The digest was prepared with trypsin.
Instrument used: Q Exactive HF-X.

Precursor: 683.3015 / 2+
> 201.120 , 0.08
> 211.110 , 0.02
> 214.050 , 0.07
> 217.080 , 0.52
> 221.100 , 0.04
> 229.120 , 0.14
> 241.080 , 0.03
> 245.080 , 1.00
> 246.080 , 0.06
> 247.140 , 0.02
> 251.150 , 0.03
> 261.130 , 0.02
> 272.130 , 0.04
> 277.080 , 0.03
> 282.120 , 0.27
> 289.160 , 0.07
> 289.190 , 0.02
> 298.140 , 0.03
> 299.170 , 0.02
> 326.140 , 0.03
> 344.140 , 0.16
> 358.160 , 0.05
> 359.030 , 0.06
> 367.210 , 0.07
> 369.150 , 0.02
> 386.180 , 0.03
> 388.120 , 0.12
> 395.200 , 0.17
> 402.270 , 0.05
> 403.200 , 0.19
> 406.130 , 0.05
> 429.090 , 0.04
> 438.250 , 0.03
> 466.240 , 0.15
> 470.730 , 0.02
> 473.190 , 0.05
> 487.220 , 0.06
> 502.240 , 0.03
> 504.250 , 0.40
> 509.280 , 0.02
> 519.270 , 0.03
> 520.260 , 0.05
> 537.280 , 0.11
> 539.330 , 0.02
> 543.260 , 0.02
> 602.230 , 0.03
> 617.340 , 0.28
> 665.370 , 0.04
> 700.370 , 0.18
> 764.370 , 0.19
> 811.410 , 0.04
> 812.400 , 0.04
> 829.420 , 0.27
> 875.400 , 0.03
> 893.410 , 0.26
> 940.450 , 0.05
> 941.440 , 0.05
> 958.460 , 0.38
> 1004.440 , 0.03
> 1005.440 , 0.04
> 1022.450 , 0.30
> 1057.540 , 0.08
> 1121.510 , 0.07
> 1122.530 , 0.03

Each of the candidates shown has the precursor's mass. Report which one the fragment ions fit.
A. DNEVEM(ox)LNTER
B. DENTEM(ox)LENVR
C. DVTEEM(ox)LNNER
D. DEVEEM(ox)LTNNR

Select D (DEVEEM(ox)LTNNR). Per candidate, the matched b and y ions number 1 for A, 3 for B, 0 for C and 12 for D.

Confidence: firm
Fragment assignments: 289.160: y2 +NR, 403.200: y3 +N, 504.250: y4 +T, 617.340: y5 +L, 764.370: y6 +M(ox), 893.410: y7 +E, 1022.450: y8 +E, 1121.510: y9 +V, 245.080: b2 +DE, 344.140: b3 +V, 473.190: b4 +E, 602.230: b5 +E, 272.130: y2-NH3, 386.180: y3-NH3, 487.220: y4-NH3, 700.370: y6-CH4SO, 875.400: y7-H2O, 958.460: y8-CH4SO, 1004.440: y8-H2O, 1005.440: y8-NH3, 326.140: b3-H2O, 217.080: a2, 358.160: int EVE